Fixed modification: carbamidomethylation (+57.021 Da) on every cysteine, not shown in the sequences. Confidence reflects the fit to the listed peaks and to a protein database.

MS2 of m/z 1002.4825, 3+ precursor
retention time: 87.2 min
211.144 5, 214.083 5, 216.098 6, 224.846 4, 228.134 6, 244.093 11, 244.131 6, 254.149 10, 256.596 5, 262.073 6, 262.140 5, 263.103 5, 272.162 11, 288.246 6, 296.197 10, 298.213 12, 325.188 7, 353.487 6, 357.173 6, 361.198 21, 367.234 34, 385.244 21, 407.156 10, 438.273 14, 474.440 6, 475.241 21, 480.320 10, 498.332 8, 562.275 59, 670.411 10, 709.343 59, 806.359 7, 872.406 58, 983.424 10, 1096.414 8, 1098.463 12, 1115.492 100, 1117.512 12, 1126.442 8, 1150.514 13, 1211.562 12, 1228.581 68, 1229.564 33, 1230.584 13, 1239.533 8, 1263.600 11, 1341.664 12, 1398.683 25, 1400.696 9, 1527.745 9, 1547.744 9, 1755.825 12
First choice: ALLSLATSSGSFDGGDQGLLNEYFSNWR
Posterior probability: 99%
Next best: none in contention
PTMs: none; Calculated monoisotopic mass: 3004.4203 Da; Mass error: +1.8 ppm; Cleavages seen: 14 of 27; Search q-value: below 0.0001; Order not shown by the fragments: A1-L3, A6-T7, S8-D13, G14-Q17, N21-E22, W27-R28
Fragment annotation: y(2) +WR (361.198), y(3) +N (475.241), y(4) +S (562.275), y(5) +F (709.343), y(6) +Y (872.406), y(8) +NE (1115.492), y(9) +L (1228.581), y(10) +L (1341.664), y(11) +G (1398.683), y(15) (1755.825), b(3) +ALL (298.213), b(4) +S (385.244), b(5) +L (498.332), b(7) +AT (670.411), y(7)-18 (983.424), y(8)-17 (1098.463), y(9)-17 (1211.562), b(4)-18 (367.234), b(5)-18 (480.320), DQ-28 internal (216.098), LN internal (228.134), DQ internal (244.093), SLA-18 internal (254.149), FD internal (263.103), SLA internal (272.162), NEY internal (407.156)

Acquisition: Enzymatic digestion was performed using trypsin. Fragment ions were generated by HCD.